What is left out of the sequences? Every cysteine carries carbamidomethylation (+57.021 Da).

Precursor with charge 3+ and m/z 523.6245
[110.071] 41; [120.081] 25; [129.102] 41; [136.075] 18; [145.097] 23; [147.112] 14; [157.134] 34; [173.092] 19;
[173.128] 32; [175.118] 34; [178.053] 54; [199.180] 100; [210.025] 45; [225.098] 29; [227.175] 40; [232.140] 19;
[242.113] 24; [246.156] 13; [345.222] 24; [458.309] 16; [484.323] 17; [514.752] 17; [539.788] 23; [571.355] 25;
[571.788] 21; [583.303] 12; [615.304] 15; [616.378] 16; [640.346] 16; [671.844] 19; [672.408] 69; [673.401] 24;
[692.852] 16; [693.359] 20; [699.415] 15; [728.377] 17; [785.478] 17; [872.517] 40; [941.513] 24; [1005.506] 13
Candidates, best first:
* LLISHNQM[Oxidation]GTIIGR, almost certain
Modified residues: oxidation on M8
Molecular formula: C67H117N21O20S
Calculated mass: 1567.8504 Da
Mass error: +0.8 ppm
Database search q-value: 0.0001
Organism: Aspergillus brasiliensis
Fragment annotation: immonium H = 110.071, y(1) = 175.118, a(2) = 199.180, b(2) = 227.175, y(2) = 232.140, y(3) = 345.222, y(4) = 458.309, y(10)-CH4SO++ = 539.788, y(10)++ = 571.788, y(11)-CH4SO++ = 583.303, y(11)++ = 615.304, y(6) = 616.378, y(12)++ = 671.844, y(7)-CH4SO = 699.415, y(13)++ = 728.377, y(9)-CH4SO = 941.513, y(9) = 1005.506

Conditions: The sample derives from Aspergillus brasiliensis CBS 101740. Proteins briefly migrated in SDS-PAGE, excised as a single band, cysteines alkylated, trypsin digested; label-free LC-MS/MS on a Q Exactive HF. Recorded for this sample: strain: CBS 101740; material: conidia; treatment: pulsed light; dose: 1.24 J/cm2. The digest was prepared with trypsin. Spectra from Q Exactive HF.